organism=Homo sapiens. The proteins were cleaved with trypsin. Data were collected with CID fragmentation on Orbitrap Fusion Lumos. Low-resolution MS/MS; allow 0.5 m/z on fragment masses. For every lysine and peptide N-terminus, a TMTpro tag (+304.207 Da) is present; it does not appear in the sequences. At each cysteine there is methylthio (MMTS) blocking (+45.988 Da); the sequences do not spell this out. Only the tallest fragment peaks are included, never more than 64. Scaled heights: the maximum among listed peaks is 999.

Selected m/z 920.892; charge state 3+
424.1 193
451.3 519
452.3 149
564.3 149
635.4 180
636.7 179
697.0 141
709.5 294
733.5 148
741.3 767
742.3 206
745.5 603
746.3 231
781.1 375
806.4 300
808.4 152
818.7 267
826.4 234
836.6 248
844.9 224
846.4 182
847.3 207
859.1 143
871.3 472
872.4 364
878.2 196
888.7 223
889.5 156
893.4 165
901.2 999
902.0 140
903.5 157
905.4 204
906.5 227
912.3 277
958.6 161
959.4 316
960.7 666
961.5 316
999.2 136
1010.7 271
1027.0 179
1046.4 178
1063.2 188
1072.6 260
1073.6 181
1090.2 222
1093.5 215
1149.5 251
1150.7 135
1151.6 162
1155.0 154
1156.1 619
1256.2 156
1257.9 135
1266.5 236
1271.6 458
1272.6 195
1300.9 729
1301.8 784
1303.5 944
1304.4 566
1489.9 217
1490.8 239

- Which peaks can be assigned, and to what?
  451.3 = y1, 564.3 = y2, 635.4 = y3, 960.7 = y6, 697.0 = y7 2+, 1489.9 = y8, 745.5 = y8 2+, 781.1 = y9 2+, 844.9 = y10 2+, 958.6 = y12 2+, 1027.0 = y13 2+, 709.5 = b3, 846.4 = b4, 959.4 = b5, 1072.6 = b6, 1271.6 = b8, 636.7 = b8 2+, 901.2 = b10 2+, 999.2 = b12 2+, 1156.1 = b15 2+, 1090.2 = b14-H2O 2+, 961.5 = y6 iso1, 1073.6 = b6 iso1, 1272.6 = b8 iso1, 1490.8 = y8 iso1

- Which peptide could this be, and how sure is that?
  FQEHIIQAPKPVEAIK, secure, 99%

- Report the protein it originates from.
  Cysteine and histidine-rich domain-containing protein 1 (CHORDC1, Q9UHD1), residues 92 to 107.